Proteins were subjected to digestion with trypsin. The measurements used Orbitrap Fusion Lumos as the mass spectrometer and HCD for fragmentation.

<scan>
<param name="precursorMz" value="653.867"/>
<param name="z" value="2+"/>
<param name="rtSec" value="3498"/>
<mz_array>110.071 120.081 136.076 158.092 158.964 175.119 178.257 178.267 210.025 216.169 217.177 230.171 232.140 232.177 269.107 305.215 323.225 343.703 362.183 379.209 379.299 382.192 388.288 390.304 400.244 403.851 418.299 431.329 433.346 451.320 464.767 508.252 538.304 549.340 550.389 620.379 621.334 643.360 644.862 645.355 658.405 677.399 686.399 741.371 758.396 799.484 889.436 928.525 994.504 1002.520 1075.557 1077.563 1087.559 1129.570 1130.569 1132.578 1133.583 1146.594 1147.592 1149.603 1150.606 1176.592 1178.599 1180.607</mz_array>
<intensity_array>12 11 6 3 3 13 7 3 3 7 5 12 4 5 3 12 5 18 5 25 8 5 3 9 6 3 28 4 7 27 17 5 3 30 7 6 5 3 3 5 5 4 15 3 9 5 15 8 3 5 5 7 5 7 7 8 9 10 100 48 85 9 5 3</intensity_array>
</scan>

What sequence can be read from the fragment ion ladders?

Neutral mass 1305.719 Da (precursor m/z 653.867, 2+).

We read the y series from the C-terminus, starting from water plus a proton (19.018):
y1 175.119: +156.101 = R
y2 232.140: +57.021 = G
y3 379.209: +147.069 = F
y4 508.252: +129.043 = E
y5 621.334: +113.082 = L/I
y6 758.396: +137.062 = H
y7 889.436: +131.040 = M
The last y ion falls 417.29 short of MH+, which corresponds to L/I with the terminal +304.21

The b series is read from the N-terminus and starts from a proton (1.007):
b1 418.299: +417.292 = L/I with the terminal +304.21
b2 549.340: +131.041 = M
b3 686.399: +137.059 = H
b4 799.484: +113.085 = L/I
b5 928.525: +129.041 = E
Gap between the last b ion and the whole peptide (MH+, less water): 360.19 = a gap, not read here

With a calculated mass of 1305.719 Da, [TMTpro]-LMHLEFGR is the matched peptide. These steps cannot tell L from I.

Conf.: secure
Peaks accounted for:
110.07	imm(H)
120.08	imm(F)
158.09	y1-NH3
175.12	y1
232.14	y2
305.22	tag ion
362.18	y3-NH3
379.21	y3
382.19	internal MHL
390.30	a1
400.24	b4 2+
418.30	b1
464.77	b5 2+
508.25	y4
538.30	b6 2+
549.34	b2
621.33	y5
644.86	parent-H2O 2+
645.36	parent-NH3 2+
658.41	a3
686.40	b3
741.37	y6-NH3
758.40	y6
799.48	b4
889.44	y7
928.53	b5